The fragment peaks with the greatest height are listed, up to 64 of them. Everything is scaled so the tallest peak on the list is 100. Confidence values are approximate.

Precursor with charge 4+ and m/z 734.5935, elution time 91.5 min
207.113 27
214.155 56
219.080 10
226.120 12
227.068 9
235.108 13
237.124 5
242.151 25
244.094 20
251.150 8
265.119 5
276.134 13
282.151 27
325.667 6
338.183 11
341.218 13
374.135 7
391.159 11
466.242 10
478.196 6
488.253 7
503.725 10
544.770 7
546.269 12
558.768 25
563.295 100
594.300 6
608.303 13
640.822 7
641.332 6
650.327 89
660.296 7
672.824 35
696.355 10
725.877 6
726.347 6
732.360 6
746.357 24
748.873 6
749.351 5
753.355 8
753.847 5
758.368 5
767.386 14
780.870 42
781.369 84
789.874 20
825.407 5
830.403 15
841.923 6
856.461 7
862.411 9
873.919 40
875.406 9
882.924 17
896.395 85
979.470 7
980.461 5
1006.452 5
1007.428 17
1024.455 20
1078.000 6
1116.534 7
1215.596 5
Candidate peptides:
#1 [Carbamidomethyl]-AIVM[Oxidation]AHAPDHVEFSVSFQDMSPQYR: 70%
Measured neutral mass: 2934.345 Da
Peak assignments:
m/z 207.113: int. FS-CO
m/z 214.155: a2+
m/z 219.080: int. M[Oxidation]A
m/z 226.120: int. PQ
m/z 235.108: int. FS
m/z 242.151: b2+
m/z 244.094: int. QD
m/z 276.134: int. FQ
m/z 282.151: y4++
m/z 325.667: y5++
m/z 338.183: y2+
m/z 341.218: b3+
m/z 391.159: int. FQD
m/z 466.242: y3+
m/z 478.196: int. SFQD
m/z 488.253: b4+
m/z 503.725: y8-H2O++
m/z 546.269: y4-NH3+
m/z 558.768: b10++
m/z 563.295: y4+
m/z 608.303: b11++
m/z 650.327: y5+
m/z 672.824: b12++
m/z 696.355: b6+
m/z 746.357: b13++
m/z 767.386: b7+
m/z 780.870: b14-H2O++
m/z 781.369: y6+
m/z 789.874: b14++
m/z 830.403: b15-H2O++
m/z 873.919: b16-H2O++
m/z 882.924: b16++
m/z 896.395: y7+
m/z 979.470: b9+
m/z 1006.452: y8-H2O+
m/z 1007.428: y8-NH3+
m/z 1024.455: y8+
m/z 1078.000: b19++
m/z 1116.534: b10+
m/z 1215.596: b11+

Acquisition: This sample is of Bombyx mori origin. The sample: material: whole animal; time: egg, freshly laid (white); stage: egg. The digesting enzyme was trypsin. Acquisition: HCD on Orbitrap Exploris 480.